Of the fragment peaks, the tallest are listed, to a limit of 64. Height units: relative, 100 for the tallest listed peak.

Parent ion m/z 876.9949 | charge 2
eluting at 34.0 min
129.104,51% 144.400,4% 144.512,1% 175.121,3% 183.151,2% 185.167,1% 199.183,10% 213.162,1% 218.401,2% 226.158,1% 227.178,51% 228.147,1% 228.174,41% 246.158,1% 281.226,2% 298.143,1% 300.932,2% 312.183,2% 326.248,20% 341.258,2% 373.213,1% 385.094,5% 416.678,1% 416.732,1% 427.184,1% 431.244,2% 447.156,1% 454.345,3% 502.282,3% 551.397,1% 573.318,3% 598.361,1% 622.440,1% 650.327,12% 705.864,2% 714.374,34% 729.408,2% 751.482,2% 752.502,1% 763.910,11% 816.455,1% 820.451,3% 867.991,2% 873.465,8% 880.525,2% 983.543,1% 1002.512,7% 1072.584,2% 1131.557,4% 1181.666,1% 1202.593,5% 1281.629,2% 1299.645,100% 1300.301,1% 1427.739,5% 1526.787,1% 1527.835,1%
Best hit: ILVKPAEEGSGVAAGGAAR (secure)
Modified residues: none
Calculated monoisotopic mass: 1751.9530 Da
Backbone bonds with an ion: 14 of 18
Protein match: Small ribosomal subunit protein uS5 (rpsE, A0AB35FZU4)
Residues: 96-114
Protein's organism: Leuconostoc gelidum
Observed mass: 1751.975 Da
Stretches of unproven order: G9-S10, G11-V12, G15-A17
Peaks accounted for:
175.121,y1
185.167,internal LV-CO
199.183,a2
213.162,internal LV
226.158,internal KP
227.178,b2
228.147,y2-H2O
228.174,internal VK
246.158,y2
298.143,internal PAE
326.248,b3
341.258,internal LVK
431.244,y5
454.345,b4
502.282,y6
551.397,b5
573.318,y7
622.440,b6
650.327,y15++
705.864,y16-NH3++
714.374,y16++
729.408,y9
751.482,b7
763.910,y17++
820.451,y18++
867.991,p-H2O++
873.465,y11
880.525,b8
1002.512,y12
1131.557,y13
1202.593,y14
1281.629,y15-H2O
1299.645,y15
1427.739,y16

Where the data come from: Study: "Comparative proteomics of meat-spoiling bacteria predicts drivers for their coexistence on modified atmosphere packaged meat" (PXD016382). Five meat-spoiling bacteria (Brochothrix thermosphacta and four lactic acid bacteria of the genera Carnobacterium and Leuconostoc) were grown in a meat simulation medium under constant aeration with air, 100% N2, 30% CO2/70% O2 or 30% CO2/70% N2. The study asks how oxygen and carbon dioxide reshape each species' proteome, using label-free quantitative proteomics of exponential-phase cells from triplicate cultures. Protease for the digest: trypsin. Note that the data were acquired on Q Exactive HF-X with HCD fragmentation.